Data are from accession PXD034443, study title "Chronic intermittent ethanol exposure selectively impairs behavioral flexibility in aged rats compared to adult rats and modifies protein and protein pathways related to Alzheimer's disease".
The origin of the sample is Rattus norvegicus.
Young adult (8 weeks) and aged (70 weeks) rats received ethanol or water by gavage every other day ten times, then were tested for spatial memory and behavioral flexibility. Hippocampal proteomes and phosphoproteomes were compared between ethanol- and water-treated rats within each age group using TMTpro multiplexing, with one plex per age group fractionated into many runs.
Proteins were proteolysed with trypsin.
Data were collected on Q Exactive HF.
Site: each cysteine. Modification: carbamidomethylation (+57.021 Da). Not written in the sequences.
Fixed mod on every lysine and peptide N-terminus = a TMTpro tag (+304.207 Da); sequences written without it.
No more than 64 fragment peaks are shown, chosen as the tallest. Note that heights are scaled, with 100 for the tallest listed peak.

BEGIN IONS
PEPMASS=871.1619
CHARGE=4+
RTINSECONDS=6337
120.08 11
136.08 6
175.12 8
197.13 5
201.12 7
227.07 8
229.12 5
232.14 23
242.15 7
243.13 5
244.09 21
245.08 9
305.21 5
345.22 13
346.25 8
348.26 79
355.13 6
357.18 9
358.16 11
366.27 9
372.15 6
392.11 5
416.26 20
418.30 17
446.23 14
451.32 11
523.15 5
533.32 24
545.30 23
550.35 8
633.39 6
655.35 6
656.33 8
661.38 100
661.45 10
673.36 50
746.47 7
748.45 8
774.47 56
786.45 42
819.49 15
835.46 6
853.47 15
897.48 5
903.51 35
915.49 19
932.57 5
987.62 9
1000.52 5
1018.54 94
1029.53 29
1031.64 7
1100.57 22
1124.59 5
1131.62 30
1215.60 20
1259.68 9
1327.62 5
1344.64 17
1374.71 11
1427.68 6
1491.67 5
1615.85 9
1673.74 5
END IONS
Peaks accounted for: 175.12 is y1 | 201.12 is int DL-CO | 227.07 is int ED-H2O | 229.12 is int DL | 232.14 is y2 | 242.15 is int QI | 243.13 is int IE | 244.09 is int DQ | 245.08 is int ED | 305.21 is intact tag | 345.22 is y3 | 357.18 is int DQI | 358.16 is int IED | 372.15 is int QDQ | 392.11 is int M(+15.99)ED | 416.26 is y4 | 418.30 is b1 | 523.15 is int EDMM(+15.99) | 533.32 is b2 | 545.30 is y5 | 633.39 is a3 | 655.35 is y6-H2O | 656.33 is y6-NH3 | 661.38 is b3 | 673.36 is y6 | 746.47 is a4 | 774.47 is b4 | 786.45 is y7 | 897.48 is y8-H2O | 903.51 is b5 | 915.49 is y8 | 1000.52 is b6-H2O | 1018.54 is b6 | 1029.53 is y9 | 1100.57 is y10 | 1131.62 is b7 | 1215.60 is y11 | 1259.68 is b8 | 1327.62 is y12-NH3 | 1344.64 is y12 | 1374.71 is b9 | 1427.68 is y13-CH4SO | 1491.67 is y13 | 1615.85 is b11 | 1673.74 is y15-CH4SO
Possible sequences: {"IDQIEDLQDQLEDMM(+15.99)EDANEIQEALGR": "fairly confident", "IDQIEDLQDQLEDM(+15.99)MEDANEIQEALGR": "doubtful"}
Modified residues: oxidation on M15
Chemical formula: C137[13C]7H234N36[15N]2O57S2
Error: -0.3 ppm
Share of listed intensity explained: 78%
Bond coverage: 23 of 26
From protein: Charged multivesicular body protein 5 (Chmp5, Q4QQV8)
Protein positions: 125-151
Protein's organism: Rattus norvegicus
Observed mass: 3480.618 Da
Order taken from the database: Q10-L11, E12-M14